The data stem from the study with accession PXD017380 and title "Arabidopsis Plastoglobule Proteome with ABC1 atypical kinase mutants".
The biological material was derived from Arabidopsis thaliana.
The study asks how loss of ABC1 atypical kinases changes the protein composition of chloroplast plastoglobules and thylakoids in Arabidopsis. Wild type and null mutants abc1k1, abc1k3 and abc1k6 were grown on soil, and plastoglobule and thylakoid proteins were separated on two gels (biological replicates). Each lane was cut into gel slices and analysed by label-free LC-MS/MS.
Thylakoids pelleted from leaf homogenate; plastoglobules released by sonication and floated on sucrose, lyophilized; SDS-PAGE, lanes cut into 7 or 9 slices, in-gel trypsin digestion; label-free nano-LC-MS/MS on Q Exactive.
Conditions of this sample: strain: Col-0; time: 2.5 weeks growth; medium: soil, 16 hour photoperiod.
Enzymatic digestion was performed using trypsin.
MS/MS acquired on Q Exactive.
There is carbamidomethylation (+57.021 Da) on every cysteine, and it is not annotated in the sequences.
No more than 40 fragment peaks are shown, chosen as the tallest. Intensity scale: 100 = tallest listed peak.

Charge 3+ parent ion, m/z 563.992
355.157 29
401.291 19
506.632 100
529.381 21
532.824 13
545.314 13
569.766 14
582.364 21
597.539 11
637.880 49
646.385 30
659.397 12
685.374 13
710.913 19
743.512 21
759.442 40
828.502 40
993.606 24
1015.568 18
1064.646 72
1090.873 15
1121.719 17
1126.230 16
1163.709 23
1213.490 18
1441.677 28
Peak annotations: 401.291 is y3+ +LLR; 529.381 is y4+ +K; 743.512 is y6+ +TL; 993.606 is y8+ +SY; 1064.646 is y9+ +A; 532.824 is y9++; 1163.709 is y10+ +V; 582.364 is y10++; 646.385 is y11++ +Q; 710.913 is y12++ +E; 759.442 is y13++ +P; 637.880 is y11-NH3++
Leading candidate: ATPEQVASYTLKLLR [near certain, 99%]
PTMs: none; Calculated mass: 1688.9461 Da; Explained intensity: 51%; Cleavages seen: 9 of 14